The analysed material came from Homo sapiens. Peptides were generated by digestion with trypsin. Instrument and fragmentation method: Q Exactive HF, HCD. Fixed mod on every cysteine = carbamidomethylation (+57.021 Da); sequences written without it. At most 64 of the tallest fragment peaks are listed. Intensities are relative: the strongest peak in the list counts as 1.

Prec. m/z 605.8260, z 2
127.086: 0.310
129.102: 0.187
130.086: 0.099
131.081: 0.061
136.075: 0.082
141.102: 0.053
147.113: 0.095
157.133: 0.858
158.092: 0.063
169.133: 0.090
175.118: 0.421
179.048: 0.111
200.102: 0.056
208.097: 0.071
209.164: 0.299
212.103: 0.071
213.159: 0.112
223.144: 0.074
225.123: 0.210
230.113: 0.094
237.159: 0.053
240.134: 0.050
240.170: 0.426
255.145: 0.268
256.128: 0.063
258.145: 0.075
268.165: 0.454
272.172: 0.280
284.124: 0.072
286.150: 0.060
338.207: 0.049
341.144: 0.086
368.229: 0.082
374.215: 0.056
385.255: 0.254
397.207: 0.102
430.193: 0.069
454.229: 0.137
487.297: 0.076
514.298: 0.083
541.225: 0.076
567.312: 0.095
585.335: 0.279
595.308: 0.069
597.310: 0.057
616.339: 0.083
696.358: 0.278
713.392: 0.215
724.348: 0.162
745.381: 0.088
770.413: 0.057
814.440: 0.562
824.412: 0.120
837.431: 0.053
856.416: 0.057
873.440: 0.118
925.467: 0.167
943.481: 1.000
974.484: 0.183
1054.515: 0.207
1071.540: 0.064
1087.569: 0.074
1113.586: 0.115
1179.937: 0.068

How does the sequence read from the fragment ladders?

With m/z 605.8260 and charge 2+, the precursor has a neutral mass of 1209.637 Da.

From a start of water plus a proton (19.018), the y ions read from the C-terminal end:
y1 175.118: +156.100 = R
y2 272.172: +97.054 = P
y3 385.255: +113.083 = L/I
y4 514.298: +129.043 = E
y5 585.335: +71.037 = A
y6 713.392: +128.057 = Q
y7 814.440: +101.048 = T
y8 943.481: +129.041 = E
y9 1071.540: +128.059 = Q
What remains between the final y ion and the whole peptide (MH+)? 139.10 = L/I with the terminal +26.02

Here is the b series, read from the N-terminus and starting from a proton (1.007):
b 268.165: +267.158 = an open gap
b 397.207: +129.042 = E

For the matched peptide, [+26.0157]-IQETQAELPR, the calculated mass is 1209.635 Da. Caveat: nothing in these steps tells L from I.

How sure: probable
Assignments: 158.092 y1-NH3; 175.118 y1; 200.102 int QA; 212.103 int TQ-H2O; 230.113 int TQ; 240.170 a2; 255.145 y2-NH3; 268.165 b2; 272.172 y2; 368.229 y3-NH3; 385.255 y3; 397.207 b3; 430.193 int ETQA; 514.298 y4; 585.335 y5; 597.310 prec-NH3++; 713.392 y6; 814.440 y7; 925.467 y8-H2O; 943.481 y8; 1054.515 y9-NH3; 1071.540 y9